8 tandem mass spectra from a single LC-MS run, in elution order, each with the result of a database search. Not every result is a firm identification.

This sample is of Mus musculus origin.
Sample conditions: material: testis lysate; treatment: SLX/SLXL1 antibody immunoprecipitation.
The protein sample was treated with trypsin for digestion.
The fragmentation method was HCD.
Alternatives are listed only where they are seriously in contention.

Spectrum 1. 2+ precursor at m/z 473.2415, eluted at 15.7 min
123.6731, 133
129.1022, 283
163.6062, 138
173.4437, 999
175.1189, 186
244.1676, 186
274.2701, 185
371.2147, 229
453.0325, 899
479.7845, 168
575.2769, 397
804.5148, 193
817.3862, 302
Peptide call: KNQPDTSR
Match confidence: 85%
Not ruled out: none
Explained intensity: 21%
Marked peaks: y1 = 175.12, y5 = 575.28, y7 = 817.39

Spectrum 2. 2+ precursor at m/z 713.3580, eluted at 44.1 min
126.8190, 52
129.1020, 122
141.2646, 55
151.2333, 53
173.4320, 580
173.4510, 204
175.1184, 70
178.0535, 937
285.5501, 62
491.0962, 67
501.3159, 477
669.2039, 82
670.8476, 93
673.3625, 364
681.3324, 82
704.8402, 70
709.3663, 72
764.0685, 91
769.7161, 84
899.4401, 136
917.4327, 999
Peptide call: none found

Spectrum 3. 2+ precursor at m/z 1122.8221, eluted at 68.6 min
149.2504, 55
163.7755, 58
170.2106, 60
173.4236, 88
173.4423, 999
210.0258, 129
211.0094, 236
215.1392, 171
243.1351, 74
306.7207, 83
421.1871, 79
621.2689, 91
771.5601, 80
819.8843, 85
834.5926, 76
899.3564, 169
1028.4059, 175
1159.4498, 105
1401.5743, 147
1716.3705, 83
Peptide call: unknown

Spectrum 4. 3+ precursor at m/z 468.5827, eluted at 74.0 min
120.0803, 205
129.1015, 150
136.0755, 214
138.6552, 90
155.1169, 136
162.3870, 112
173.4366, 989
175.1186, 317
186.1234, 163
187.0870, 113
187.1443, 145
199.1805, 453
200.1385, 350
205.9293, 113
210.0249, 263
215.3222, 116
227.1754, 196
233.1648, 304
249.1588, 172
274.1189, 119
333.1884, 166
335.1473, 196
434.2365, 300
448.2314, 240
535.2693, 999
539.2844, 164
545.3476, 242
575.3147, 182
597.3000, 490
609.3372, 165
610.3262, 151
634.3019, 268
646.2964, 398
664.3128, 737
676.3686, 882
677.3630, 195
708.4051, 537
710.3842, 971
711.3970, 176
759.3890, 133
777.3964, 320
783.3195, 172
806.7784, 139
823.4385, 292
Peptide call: GKLEAQIESLC(+57.02)R
Match confidence: 99%
Not ruled out: none
Explained intensity: 29%
Marked peaks: y1 = 175.12, y2 = 335.15, y3 = 448.23, y4 = 535.27, y5 = 664.31, y6 = 777.40, b2 = 186.12, y5-H2O = 646.30, y6-H2O = 759.39, b6-H2O = 609.34, b6-NH3 = 610.33

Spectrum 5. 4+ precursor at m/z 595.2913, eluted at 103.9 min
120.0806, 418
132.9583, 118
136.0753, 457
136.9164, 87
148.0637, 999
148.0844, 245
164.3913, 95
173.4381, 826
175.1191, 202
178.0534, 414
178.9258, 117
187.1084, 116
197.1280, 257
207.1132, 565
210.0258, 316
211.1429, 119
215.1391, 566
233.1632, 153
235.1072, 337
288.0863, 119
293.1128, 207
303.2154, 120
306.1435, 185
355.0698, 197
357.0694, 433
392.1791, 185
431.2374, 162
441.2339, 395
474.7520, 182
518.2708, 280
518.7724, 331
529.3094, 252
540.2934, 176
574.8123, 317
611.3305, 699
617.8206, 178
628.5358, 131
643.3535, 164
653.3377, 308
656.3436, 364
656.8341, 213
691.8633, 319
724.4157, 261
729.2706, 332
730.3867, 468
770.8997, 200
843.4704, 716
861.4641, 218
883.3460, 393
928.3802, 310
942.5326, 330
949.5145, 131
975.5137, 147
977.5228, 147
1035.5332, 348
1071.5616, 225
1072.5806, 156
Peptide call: unassigned

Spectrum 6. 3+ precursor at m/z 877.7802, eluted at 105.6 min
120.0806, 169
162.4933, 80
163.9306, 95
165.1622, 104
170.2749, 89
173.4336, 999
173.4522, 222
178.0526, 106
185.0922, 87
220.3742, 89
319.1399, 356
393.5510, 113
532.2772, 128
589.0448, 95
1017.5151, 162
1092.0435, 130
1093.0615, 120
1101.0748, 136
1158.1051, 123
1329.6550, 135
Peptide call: no peptide assigned

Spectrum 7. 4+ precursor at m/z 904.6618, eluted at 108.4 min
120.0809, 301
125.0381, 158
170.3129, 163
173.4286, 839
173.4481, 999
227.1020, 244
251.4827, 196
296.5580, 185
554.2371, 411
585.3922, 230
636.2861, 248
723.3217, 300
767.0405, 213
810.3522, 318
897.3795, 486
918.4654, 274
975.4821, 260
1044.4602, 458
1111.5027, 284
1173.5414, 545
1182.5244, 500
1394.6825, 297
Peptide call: no peptide assigned
Several fragments fit a peptide of similar m/z: KSDGVFSDTSSAIVPSTHMPDANPEFSSGEMQMK, 4+, precursor 904.41. Ions: y6 = 723.32, y7 = 810.35, y8 = 897.38, b12 = 1182.52, b14 = 1394.68

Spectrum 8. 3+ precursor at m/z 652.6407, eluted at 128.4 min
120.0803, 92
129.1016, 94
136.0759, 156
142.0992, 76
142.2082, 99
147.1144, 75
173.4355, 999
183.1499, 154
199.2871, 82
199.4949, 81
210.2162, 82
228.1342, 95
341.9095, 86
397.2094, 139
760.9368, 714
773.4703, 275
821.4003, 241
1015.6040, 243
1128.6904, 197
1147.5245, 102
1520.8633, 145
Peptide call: unidentified